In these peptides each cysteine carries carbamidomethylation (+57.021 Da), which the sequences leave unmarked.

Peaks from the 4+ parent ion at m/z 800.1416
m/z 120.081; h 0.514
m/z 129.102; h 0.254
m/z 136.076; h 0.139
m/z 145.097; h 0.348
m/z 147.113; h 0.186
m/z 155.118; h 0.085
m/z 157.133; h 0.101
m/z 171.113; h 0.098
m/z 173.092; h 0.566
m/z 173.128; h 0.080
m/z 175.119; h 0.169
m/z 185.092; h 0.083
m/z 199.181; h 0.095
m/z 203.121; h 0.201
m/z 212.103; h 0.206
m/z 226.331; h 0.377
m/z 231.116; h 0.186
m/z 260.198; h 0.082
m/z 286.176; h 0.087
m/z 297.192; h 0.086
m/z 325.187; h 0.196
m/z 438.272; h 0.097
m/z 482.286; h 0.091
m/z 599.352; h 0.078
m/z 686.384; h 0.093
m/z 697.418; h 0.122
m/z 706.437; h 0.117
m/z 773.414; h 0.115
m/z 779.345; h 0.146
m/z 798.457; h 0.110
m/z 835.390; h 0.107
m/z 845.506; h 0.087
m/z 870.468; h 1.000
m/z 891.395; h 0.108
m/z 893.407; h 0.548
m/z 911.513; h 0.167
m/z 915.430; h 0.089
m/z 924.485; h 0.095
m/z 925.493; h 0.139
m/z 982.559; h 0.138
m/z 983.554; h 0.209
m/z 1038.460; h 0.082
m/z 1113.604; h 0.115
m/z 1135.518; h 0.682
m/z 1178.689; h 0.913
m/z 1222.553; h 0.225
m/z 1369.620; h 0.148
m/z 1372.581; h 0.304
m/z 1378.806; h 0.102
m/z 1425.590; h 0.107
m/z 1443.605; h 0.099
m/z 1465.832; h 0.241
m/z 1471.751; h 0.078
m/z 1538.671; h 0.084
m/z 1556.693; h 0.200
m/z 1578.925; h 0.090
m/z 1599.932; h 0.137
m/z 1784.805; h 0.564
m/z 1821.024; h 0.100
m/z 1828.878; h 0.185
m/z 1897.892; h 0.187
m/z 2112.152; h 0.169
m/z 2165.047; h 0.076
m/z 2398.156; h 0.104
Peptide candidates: {"ACCKPGSHSQQTTLLDLMDALPSSGPVAQK": "90%"}
Modified residues: only the fixed ones; Mass error: +1.8 ppm; Matched intensity: 27%; Bond coverage: 11 of 29; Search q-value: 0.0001; Source protein: Epsin-2 (Epn2, Q9Z1Z3); Position in protein: 270-299
Marked peaks: 147.113 -> y1; 599.352 -> y6; 686.384 -> y7; 773.414 -> y8; 870.468 -> y9; 983.554 -> y10; 1443.605 -> b13; 1556.693 -> b14; 835.390 -> b15^2; 1784.805 -> b16; 1897.892 -> b17; 129.102 -> y1-H2O; 1425.590 -> b13-H2O; 1538.671 -> b14-H2O; 325.187 -> int. GPVA
Likely interfering peptide: TAIGSFNGALSTVPVHNLGTTVIK (3+, m/z 799.78): 173.092 -> b2; 260.198 -> y2; 286.176 -> b3; 845.506 -> y8; 1178.689 -> y11; 1378.806 -> y13; 1465.832 -> y14; 1578.925 -> y15; 1821.024 -> y18; 2112.152 -> y21

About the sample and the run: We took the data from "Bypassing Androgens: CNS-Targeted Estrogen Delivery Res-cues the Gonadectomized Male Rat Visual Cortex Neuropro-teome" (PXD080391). Organism: Rattus norvegicus. The protein sample was treated with trypsin for digestion. What were the spectra measured on? Orbitrap Exploris 480.